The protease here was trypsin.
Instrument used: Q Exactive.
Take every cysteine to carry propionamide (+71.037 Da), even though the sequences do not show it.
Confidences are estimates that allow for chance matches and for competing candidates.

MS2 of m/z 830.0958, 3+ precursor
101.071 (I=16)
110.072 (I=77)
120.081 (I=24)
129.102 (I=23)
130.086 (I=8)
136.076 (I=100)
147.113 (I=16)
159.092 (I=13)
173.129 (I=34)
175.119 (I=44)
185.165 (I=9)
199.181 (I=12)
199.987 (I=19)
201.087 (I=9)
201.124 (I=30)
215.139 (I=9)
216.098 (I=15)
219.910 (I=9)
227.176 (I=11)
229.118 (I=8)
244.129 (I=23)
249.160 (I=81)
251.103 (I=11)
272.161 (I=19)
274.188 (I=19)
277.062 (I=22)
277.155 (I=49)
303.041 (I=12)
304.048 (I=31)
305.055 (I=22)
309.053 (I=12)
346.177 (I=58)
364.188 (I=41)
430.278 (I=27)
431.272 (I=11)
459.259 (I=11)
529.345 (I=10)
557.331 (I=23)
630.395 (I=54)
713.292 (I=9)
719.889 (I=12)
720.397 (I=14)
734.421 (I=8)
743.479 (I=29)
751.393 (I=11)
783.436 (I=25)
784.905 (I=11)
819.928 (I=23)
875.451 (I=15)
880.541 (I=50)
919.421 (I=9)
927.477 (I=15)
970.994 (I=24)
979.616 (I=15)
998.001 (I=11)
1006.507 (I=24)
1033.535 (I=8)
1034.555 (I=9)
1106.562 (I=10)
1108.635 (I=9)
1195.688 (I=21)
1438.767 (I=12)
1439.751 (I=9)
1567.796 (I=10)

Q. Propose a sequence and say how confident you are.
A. LYSIASSQAENESEVHITVGVVR (confidence 99%)

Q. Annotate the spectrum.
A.
175.119  y1
274.188  y2
430.278  y4
529.345  y5
630.395  y6
743.479  y7
880.541  y8
979.616  y9
1195.688  y11
1438.767  y13
719.889  y13^2
1567.796  y14
819.928  y15^2
927.477  y17^2
970.994  y18^2
1006.507  y19^2
1106.562  y21^2
277.155  b2
364.188  b3
875.451  y16-NH3^2
998.001  y19-NH3^2
346.177  b3-H2O
459.259  b4-H2O
249.160  a2
173.129  internal-SI-CO
201.087  internal-AE
201.124  internal-SI
215.139  internal-IT
216.098  internal-SQ
229.118  internal-EV
251.103  internal-YS
272.161  internal-SIA
101.071  imm(Q)
110.072  imm(H)
136.076  imm(Y)
720.397  y13^2 M+1

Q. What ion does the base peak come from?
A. The ion imm(Y) gives the peak at m/z 136.076; it corresponds to the immonium ion of tyrosine.

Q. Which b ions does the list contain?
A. b2 and b3.

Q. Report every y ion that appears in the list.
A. y1, y2, y4, y5, y6, y7, y8, y9, y11, y13, y14, y15, y17, y18, y19 and y21.

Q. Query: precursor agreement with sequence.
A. We calculate m/z 830.0941, so the error is +2.0 ppm.